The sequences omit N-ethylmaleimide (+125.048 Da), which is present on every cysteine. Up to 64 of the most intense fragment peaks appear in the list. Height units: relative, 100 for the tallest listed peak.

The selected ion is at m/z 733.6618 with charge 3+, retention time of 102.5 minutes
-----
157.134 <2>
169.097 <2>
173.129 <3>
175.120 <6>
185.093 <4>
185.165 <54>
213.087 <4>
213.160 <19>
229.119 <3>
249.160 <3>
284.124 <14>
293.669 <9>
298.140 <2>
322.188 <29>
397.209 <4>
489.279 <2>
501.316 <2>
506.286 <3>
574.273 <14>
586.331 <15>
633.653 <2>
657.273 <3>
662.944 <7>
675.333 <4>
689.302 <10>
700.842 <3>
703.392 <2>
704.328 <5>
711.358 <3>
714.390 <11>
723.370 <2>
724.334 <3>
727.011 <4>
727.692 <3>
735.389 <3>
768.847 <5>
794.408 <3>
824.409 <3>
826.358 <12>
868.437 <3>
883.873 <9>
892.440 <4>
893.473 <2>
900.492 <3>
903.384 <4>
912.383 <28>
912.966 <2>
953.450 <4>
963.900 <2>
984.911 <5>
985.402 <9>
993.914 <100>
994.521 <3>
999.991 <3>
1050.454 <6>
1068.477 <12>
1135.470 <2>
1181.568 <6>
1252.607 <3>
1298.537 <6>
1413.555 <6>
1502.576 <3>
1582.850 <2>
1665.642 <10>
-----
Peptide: VIYGDDENGRIYDDHDFR, probability 0.99
Mods: none; Chemical formula: C95H135N27O34; Theoretical neutral mass: 2197.9665 Da; Precursor mass error: -1.3 ppm; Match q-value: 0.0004; Precursor neutral mass: 2197.964 Da; Residues whose order the peaks leave open: N8-D13, H15-D16
Peaks accounted for: 175.120 = y1 | 185.165 = a2 | 213.160 = b2 | 322.188 = y2 | 574.273 = y4 | 662.944 = y16+++ | 689.302 = y5 | 704.328 = y11++ | 768.847 = y12++ | 826.358 = y13++ | 883.873 = y14++ | 903.384 = y15-H2O++ | 912.383 = y15++ | 984.911 = y16-H2O++ | 985.402 = y16-NH3++ | 993.914 = y16++ | 1050.454 = y17++

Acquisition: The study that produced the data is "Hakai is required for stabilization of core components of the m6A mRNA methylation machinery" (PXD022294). The biological source of the sample is Drosophila melanogaster. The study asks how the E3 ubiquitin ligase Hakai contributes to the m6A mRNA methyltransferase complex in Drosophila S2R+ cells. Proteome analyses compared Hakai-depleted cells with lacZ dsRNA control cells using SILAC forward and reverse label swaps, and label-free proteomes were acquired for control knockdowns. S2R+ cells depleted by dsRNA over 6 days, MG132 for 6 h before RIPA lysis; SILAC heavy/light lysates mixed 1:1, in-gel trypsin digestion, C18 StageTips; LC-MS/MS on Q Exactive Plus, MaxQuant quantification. Proteolysis: trypsin. Mass spectrometer Q Exactive Plus, fragmentation HCD.